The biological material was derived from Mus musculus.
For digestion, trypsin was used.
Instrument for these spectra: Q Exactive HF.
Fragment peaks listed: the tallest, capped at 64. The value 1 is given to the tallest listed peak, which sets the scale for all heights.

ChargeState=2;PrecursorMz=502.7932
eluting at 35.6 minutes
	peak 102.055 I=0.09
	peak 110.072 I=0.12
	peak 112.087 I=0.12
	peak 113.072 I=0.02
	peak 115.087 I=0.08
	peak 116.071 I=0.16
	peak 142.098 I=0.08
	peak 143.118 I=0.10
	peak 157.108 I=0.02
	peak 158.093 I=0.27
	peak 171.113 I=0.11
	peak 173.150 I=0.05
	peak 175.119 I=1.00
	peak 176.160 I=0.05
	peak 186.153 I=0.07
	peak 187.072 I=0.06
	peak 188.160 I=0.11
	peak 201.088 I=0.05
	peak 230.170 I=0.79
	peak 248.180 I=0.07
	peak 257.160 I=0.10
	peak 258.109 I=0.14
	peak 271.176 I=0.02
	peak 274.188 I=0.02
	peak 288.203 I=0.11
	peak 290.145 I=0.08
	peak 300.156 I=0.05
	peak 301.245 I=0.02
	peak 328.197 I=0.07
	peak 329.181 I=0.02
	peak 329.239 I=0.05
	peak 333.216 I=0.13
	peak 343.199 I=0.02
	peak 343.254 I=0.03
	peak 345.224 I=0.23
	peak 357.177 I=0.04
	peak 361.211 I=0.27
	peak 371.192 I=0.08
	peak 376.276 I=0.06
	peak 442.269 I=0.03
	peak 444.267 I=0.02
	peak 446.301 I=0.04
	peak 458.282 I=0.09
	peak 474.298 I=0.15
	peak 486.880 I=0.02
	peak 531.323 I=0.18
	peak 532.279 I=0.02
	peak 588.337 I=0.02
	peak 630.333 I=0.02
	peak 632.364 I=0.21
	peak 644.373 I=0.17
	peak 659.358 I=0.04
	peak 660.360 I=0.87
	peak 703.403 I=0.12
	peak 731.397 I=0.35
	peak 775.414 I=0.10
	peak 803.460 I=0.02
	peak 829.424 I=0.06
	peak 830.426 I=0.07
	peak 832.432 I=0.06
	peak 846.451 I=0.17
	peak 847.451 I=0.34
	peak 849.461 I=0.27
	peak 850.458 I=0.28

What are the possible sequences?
{"(tmt)-MLGEAVR": "confident"}

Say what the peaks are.
175.119 y1, 274.188 y2, 345.224 y3, 644.373 y6, 361.211 b1, 474.298 b2, 660.360 b4, 731.397 b5, 157.108 y1-H2O, 158.093 y1-NH3, 257.160 y2-NH3, 328.197 y3-NH3, 333.216 a1, 446.301 a2, 632.364 a4, 703.403 a5, 143.118 int(LG-CO), 171.113 int(LG), 187.072 int(GE), 201.088 int(EA), 258.109 int(GEA), 300.156 int(LGE), 357.177 int(GEAV), 371.192 int(LGEA), 102.055 imm E, 112.087 imm R-NH3, 230.170 whole tag

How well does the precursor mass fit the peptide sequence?
The deviation from the calculated m/z of 502.7916 is +3.1 ppm.

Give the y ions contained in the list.
y1, y2, y3 and y6.